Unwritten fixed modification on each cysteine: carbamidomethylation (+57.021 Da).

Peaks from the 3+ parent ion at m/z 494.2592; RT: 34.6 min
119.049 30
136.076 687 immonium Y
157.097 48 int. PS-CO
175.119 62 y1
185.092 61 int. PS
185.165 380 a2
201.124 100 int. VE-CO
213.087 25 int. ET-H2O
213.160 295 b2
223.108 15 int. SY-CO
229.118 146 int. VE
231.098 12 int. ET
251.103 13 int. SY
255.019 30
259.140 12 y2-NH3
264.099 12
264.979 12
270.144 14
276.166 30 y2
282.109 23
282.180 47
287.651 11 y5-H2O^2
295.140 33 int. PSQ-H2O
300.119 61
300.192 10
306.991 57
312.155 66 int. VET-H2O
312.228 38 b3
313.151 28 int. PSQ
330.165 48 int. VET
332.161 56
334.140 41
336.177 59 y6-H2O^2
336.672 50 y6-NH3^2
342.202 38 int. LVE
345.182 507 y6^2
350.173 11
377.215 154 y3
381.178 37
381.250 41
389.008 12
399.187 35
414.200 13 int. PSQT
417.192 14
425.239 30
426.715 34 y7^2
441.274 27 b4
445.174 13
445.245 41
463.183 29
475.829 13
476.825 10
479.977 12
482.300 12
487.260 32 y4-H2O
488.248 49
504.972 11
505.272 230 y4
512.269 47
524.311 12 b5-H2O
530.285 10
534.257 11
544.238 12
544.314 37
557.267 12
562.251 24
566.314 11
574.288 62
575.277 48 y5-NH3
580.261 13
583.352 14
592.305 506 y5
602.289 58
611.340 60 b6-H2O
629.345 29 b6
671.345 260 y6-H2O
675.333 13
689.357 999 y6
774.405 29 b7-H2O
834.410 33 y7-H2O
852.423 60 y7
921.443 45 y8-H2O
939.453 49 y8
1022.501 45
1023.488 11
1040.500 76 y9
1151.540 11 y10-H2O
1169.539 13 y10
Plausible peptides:
1. VLVETSYPSQTTR 99%
Molecular formula: C64H105N17O23; Calculated monoisotopic mass: 1479.7569 Da; Precursor error: -0.8 ppm; Share of listed intensity explained: 83%; Bonds covered: 11 of 12; Taxon: Homo sapiens; Precursor neutral mass: 1479.756 Da; Order not fixed by the main ion series: V1-L2

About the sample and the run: The sample under study is from Homo sapiens. Proteolytic enzyme: trypsin. Ions fragmented via HCD.